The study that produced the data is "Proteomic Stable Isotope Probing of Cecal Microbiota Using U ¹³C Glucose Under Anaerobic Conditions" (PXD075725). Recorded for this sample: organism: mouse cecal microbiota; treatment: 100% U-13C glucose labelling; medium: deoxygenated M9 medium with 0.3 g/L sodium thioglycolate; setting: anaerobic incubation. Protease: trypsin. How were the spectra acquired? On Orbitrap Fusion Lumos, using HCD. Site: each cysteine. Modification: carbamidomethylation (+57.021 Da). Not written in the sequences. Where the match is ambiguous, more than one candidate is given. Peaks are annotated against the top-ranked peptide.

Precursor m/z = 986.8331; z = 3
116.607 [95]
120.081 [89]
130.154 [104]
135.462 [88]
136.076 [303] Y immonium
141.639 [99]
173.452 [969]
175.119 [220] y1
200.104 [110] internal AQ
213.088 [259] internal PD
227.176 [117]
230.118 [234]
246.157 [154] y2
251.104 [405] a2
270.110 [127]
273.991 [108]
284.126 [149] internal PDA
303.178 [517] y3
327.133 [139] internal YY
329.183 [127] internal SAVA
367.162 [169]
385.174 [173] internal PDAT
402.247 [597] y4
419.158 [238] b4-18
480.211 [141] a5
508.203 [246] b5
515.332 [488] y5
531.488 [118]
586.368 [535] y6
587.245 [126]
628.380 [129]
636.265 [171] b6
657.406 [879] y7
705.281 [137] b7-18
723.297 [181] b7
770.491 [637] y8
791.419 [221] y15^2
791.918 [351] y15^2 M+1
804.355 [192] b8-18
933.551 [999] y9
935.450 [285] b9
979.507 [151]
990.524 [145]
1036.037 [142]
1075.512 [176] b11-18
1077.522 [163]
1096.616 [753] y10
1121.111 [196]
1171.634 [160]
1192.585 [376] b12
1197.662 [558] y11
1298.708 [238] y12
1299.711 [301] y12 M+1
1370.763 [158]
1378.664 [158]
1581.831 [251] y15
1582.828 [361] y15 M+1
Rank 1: DYSAAQSVLSAVANPDATTYYLAAIVGAR (very strong)
Mods: none; Chemical formula: C131H204N34O44; Calculated mass: 2957.4771 Da; Share of listed intensity explained: 76%; Observed mass: 2957.477 Da